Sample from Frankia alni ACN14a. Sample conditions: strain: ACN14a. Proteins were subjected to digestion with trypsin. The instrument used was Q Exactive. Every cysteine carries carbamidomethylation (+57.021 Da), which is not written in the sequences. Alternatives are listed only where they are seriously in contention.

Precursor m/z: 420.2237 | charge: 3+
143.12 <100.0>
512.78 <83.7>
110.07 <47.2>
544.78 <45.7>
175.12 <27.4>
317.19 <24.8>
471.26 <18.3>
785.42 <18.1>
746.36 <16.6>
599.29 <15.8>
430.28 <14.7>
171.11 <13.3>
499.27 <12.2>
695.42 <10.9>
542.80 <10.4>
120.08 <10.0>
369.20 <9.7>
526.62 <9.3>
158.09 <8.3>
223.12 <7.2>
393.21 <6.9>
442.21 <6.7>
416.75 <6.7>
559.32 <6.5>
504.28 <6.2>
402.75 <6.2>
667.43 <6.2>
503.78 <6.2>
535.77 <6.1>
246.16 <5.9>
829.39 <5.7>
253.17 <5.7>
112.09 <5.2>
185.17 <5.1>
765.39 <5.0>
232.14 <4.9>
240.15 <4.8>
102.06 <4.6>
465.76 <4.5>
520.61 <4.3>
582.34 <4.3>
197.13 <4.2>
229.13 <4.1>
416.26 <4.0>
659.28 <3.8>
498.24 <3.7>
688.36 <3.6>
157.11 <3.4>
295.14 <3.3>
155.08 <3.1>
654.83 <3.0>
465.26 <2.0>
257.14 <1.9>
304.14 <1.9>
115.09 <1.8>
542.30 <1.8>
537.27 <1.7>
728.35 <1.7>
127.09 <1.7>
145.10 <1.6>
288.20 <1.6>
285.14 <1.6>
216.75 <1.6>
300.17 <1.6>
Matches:
  GLM(ox)RPEEIAAR, probability 99%
Modifications: oxidation on M3; Precursor error: -0.5 ppm; Share of listed intensity explained: 61%; Bonds covered: 9 of 10; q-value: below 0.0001; Protein's organism: Frankia alni; Measured neutral mass: 1257.649 Da
Annotation: immonium E (102.06), immonium R-NH3 (112.09), a2 (143.12), y1-H2O (157.11), y1-NH3 (158.09), b2 (171.11), y1 (175.12), y2-NH3 (229.13), y2 (246.16), y3-NH3 (300.17), int. M(ox)R (304.14), y3 (317.19), y7^2 (393.21), y4 (430.28), y8^2 (471.26), y9-CH4SO^2 (512.78), y9-H2O^2 (535.77), y9^2 (544.78), y5 (559.32), y6 (688.36), b7-CH4SO (765.39), y7 (785.42), b7 (829.39)